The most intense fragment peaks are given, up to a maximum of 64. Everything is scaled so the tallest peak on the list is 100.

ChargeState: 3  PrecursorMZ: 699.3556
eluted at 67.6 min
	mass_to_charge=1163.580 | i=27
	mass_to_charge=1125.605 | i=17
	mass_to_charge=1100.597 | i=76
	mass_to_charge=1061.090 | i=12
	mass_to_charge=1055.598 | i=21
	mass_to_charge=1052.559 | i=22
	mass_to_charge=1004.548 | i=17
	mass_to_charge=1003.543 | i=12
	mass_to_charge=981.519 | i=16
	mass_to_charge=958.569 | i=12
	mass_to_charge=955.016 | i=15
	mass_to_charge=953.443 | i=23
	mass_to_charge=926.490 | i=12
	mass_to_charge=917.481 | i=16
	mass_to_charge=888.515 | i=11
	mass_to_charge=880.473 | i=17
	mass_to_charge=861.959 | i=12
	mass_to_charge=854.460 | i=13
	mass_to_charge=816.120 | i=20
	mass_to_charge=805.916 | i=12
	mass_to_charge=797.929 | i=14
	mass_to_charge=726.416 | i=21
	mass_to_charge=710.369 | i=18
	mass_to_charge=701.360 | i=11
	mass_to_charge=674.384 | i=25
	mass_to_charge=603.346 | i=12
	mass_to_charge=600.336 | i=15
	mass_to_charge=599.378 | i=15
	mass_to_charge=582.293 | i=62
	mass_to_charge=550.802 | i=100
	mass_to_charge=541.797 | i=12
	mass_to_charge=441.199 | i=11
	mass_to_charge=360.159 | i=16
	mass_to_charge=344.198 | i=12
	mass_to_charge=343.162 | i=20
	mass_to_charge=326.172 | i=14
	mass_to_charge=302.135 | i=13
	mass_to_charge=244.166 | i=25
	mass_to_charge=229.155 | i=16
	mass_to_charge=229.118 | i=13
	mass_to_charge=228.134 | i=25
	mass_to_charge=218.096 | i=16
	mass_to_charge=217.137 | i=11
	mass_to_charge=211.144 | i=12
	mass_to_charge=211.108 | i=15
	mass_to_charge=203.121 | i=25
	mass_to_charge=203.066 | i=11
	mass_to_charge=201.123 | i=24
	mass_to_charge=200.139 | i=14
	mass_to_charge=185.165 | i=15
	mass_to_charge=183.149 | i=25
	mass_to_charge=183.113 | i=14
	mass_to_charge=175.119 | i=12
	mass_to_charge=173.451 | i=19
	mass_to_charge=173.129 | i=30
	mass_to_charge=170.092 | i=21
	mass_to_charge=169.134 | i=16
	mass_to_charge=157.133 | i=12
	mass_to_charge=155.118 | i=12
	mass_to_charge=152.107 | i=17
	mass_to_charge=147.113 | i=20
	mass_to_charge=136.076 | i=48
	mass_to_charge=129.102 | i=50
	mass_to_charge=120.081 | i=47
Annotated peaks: 147.113 -> y1, 244.166 -> y2, 1125.605 -> y10, 797.929 -> y15 2+, 861.959 -> y16 2+, 129.102 -> y1-H2O, 917.481 -> y17-NH3 2+, 953.443 -> b9-H2O, 218.096 -> a2, 136.076 -> immonium Y
Sequence: NMQQAAIDVMTTYSGLKPK
Confidence: 0.90
Next best: none
Modified residues: none; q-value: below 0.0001; Measured neutral mass: 2095.045 Da; Order not fixed by the main ion series: N1-Q3, A5-V9, M10-K17

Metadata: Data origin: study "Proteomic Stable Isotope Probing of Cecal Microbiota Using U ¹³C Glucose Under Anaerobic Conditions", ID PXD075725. Experimental condition: organism: mouse cecal microbiota; treatment: 100% U-13C glucose labelling; medium: deoxygenated M9 medium with 0.3 g/L sodium thioglycolate; setting: anaerobic incubation. Peptides were produced with trypsin as the protease. Mass spectrometer Orbitrap Fusion Lumos, fragmentation HCD.